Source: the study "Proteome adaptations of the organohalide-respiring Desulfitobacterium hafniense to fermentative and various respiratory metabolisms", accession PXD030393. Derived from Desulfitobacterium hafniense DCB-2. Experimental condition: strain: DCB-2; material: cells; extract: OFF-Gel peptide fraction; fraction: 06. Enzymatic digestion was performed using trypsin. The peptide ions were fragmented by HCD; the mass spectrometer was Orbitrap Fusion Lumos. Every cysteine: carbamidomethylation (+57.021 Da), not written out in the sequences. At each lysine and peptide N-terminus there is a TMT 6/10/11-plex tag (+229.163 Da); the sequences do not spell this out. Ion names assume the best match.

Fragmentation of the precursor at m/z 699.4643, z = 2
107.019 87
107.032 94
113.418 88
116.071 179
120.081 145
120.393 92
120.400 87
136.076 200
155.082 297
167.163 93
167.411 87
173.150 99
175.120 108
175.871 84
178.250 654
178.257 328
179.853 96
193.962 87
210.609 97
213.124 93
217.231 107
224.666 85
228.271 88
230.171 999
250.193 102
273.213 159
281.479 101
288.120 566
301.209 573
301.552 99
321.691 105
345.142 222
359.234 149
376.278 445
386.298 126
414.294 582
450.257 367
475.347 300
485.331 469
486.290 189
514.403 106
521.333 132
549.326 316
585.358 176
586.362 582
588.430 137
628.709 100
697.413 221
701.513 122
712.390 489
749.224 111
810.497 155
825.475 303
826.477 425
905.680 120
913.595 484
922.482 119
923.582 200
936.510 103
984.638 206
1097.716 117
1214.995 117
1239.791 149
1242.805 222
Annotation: y1 +K at 376.278 | y2 +V at 475.347 | y3 +L at 588.430 | y4 +L at 701.513 | y6 +PD at 913.595 | y7 +A at 984.638 | y8 +I at 1097.716 | b1 +A at 301.209 | b2 +I at 414.294 | b3 +A at 485.331 | b5 +PD at 697.413 | b6 +L at 810.497 | b7 +L at 923.582 | a1 at 273.213 | a2 at 386.298 | intact tag at 230.171
Assignment: AIAPDLLVK
How sure: very strong
Cleavages seen: 7 of 8; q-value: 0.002; Protein: Transcriptional regulator, LysR family (Dhaf_3736, B8FRJ2); Measured neutral mass: 1396.914 Da; Order not shown by the fragments: P4-D5